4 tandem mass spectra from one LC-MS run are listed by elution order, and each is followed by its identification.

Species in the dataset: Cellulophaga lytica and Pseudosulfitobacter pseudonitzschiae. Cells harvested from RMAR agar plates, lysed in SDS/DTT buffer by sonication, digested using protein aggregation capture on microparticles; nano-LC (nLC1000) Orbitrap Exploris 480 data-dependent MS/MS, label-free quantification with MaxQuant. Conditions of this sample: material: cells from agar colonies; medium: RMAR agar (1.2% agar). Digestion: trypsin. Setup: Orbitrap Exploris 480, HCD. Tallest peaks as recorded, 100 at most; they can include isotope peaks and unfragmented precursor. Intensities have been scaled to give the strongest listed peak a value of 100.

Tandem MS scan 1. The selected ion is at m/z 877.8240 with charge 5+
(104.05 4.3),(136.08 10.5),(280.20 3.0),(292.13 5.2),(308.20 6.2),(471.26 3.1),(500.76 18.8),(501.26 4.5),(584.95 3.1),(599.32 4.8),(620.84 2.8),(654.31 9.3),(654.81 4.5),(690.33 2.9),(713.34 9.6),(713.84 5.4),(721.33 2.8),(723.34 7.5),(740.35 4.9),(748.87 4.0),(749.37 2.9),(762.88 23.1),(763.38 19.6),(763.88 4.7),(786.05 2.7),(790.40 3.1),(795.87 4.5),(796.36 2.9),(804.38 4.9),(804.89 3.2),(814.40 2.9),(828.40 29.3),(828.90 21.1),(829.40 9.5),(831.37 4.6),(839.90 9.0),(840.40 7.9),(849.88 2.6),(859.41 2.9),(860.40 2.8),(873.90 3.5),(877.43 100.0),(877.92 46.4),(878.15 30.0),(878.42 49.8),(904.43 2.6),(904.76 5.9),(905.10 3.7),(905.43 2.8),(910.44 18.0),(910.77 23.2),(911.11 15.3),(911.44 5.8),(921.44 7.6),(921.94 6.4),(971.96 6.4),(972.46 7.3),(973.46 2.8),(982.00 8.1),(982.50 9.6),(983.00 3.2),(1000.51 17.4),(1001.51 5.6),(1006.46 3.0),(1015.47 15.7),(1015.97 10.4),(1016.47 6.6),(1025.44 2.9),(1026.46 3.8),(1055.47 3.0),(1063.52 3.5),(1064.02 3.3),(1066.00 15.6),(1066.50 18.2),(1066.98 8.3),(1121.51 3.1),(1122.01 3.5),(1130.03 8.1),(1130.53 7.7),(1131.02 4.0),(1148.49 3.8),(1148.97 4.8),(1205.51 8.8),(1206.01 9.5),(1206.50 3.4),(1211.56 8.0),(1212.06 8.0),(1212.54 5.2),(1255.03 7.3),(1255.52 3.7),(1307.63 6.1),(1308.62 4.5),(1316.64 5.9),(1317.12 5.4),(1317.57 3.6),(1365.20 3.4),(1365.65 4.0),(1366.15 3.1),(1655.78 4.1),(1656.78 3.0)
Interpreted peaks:
104.05: Imm-M
136.08: Imm-Y
292.13: YQ internal
308.20: PPI internal
471.26: PPIY internal
584.95: b17^3+
599.32: PPIYQ internal
654.31: y11^2+
654.81: y11^2+ iso1
713.34: b14^2+
713.84: b14^2+ iso1
723.34: b7
740.35: y13^2+
762.88: b15^2+
763.38: b15^2+ iso1
763.88: b15^2+ iso2
795.87: y14-NH3^2+
804.38: y14^2+
804.89: y14^2+ iso1
828.40: b16^2+
828.90: b16^2+ iso1
829.40: b16^2+ iso2
839.90: y15^2+
840.40: y15^2+ iso1
910.44: y24^3+
910.77: y24^3+ iso1
911.11: y24^3+ iso2
911.44: y24^3+ iso3
921.44: y16^2+
921.94: y16^2+ iso1
971.96: y17^2+
972.46: y17^2+ iso1
982.00: b19^2+
982.50: b19^2+ iso1
983.00: b19^2+ iso2
1006.46: y18-H2O^2+
1015.47: y18^2+
1015.97: y18^2+ iso1
1016.47: y18^2+ iso2
1025.44: y8
1063.52: b10
1066.00: y19^2+
1066.50: y19^2+ iso1
1121.51: y20-NH3^2+
1122.01: y20-NH3^2+ iso1
1130.03: y20^2+
1130.53: y20^2+ iso1
1211.56: y21^2+
1212.06: y21^2+ iso1
1316.64: y23^2+
1655.78: b16
1656.78: b16 iso1
Sequence: TIHGGQEPDKAYGAVMPPIYQTSTYAQTAPGKHNGYEYSR as its M+1 isotope
P(correct): 0.99
Intensity explained: 51%; Species: Cellulophaga lytica; Order taken from the database: T1-E7, P8-K10, A11-A14, P18-I19, T28-A29, P30-K32, H33-R40

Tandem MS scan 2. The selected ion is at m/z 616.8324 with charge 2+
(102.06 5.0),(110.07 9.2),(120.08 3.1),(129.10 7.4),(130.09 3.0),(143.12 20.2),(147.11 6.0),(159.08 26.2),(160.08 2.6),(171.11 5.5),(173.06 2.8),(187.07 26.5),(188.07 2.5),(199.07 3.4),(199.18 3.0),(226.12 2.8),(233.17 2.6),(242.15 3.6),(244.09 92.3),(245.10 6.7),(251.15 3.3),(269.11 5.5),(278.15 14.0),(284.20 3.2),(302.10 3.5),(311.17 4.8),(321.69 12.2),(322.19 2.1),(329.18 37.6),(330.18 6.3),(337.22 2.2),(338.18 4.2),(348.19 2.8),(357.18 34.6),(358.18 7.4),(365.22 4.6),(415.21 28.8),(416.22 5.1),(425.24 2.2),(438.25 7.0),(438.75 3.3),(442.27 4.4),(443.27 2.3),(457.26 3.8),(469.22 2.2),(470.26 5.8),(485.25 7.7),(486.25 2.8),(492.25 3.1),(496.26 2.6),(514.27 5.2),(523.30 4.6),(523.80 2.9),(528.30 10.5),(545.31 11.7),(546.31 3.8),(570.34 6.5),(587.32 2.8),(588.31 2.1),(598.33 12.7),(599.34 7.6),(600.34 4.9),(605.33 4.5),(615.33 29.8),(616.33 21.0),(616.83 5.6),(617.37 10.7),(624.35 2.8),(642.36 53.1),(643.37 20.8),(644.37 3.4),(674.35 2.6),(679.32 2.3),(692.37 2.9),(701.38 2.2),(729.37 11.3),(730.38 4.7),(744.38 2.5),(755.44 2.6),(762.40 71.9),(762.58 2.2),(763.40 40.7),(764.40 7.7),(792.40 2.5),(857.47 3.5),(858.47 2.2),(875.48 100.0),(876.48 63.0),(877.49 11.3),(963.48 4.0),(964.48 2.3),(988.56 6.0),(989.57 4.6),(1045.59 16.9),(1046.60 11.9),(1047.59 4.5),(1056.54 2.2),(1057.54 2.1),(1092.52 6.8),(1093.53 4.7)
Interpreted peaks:
110.07: Imm-H
120.08: Imm-F
129.10: y1-H2O
130.09: y1-NH3
143.12: GI-CO internal
147.11: y1
159.08: a2
160.08: a2 iso1
171.11: GI internal
187.07: b2
188.07: b2 iso1
242.15: AGI internal
244.09: b3
251.15: LH internal
269.11: HM internal
278.15: y2
284.20: GIL internal
329.18: a4
330.18: LFS-H2O internal
338.18: SLH internal
348.19: LFS internal
357.18: b4
358.18: b4 iso1
415.21: y3
416.22: y3 iso1
438.25: y7^2+
438.75: y7^2+ iso1
442.27: a5
443.27: a5 iso1
469.22: SLHM internal
470.26: b5
485.25: FSLH internal
486.25: FSLH internal iso1
523.30: y9^2+
523.80: y9^2+ iso1
528.30: y4
616.33: prec^2+
616.83: prec^2+ iso1
744.38: y6-H2O
762.40: y6
763.40: y6 iso1
764.40: y6 iso2
857.47: y7-H2O
858.47: y7-H2O iso1
875.48: y7
876.48: y7 iso1
877.49: y7 iso2
988.56: y8
1045.59: y9
1046.60: y9 iso1
1047.59: y9 iso2
Sequence: DAGILFSLHMK as its M+1 isotope
P(correct): 0.99
Intensity explained: 72%; Species: Cellulophaga lytica; Order taken from the database: D1-A2, F6-S7

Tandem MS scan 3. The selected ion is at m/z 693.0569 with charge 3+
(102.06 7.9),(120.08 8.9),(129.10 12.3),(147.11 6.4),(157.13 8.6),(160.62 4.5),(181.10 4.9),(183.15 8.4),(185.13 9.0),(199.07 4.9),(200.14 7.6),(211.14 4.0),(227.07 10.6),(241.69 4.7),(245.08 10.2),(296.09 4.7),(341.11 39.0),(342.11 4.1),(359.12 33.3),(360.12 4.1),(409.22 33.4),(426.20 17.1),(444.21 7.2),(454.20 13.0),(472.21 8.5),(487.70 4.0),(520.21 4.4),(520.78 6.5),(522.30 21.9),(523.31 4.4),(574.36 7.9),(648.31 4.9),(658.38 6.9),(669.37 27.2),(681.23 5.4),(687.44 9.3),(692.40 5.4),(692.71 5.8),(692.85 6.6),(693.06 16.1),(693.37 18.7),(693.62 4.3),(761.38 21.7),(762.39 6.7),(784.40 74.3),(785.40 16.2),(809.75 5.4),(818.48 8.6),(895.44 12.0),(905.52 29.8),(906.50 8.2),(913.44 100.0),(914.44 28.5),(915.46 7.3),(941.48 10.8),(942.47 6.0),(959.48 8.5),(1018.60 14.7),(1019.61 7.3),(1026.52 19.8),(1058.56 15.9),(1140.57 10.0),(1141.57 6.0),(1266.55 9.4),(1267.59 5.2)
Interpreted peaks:
102.06: Imm-E
129.10: y1-H2O
147.11: y1
200.14: y2-H2O
520.78: b10-H2O^2+
574.36: y5
648.31: b6
658.38: y12^2+
687.44: y6
761.38: b7
762.39: b7 iso1
818.48: y7
905.52: y8
941.48: b9-H2O
942.47: b9-NH3
959.48: b9
1018.60: y9
1019.61: y9 iso1
1058.56: b10
Sequence: KSAETMLPTVISMLDKLAK as its M+1 isotope
P(correct): 0.99
Intensity explained: 23%; Species: Cellulophaga lytica; Order taken from the database: K1-M6, P8-T9, D15-A18

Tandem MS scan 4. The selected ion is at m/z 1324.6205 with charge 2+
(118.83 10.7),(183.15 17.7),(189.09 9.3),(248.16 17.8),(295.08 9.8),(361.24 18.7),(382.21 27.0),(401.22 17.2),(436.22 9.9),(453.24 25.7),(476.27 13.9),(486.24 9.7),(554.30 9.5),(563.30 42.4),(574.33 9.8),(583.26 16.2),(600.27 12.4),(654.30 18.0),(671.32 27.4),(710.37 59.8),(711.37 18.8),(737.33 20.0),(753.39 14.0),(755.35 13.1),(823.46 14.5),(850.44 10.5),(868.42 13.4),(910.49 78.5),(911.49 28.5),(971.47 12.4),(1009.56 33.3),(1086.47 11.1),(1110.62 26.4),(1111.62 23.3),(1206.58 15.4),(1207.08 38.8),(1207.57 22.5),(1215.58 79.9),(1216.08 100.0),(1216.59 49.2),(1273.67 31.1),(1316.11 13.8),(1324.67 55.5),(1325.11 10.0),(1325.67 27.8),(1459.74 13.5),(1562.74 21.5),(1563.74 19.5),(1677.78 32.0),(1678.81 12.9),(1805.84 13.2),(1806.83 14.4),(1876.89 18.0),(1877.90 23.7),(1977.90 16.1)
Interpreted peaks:
248.16: y2
361.24: y3
382.21: PLGN internal
453.24: PLGNA internal
476.27: y4
486.24: b5
554.30: PLGNAT internal
563.30: y5
583.26: b6-NH3
600.27: b6
654.30: b7-NH3
671.32: b7
710.37: y6
711.37: y6 iso1
755.35: b8-NH3
823.46: y7
910.49: y8
911.49: y8 iso1
971.47: b10
1009.56: y9
1086.47: b11
1110.62: y10
1111.62: y10 iso1
1206.58: y23-H2O^2+
1207.08: y23-NH3^2+
1215.58: y23^2+
1216.08: y23^2+ iso1
1216.59: y23^2+ iso2
1273.67: y11
1316.11: prec-NH3^2+
1459.74: y13
1562.74: y14
1563.74: y14 iso1
1677.78: y15
1805.84: y16
1876.89: y17
1877.90: y17 iso1
1977.90: y18
Sequence: MSPLGNATAQDCADYTVSLFSDLTK
P(correct): 0.90
Species: Cellulophaga lytica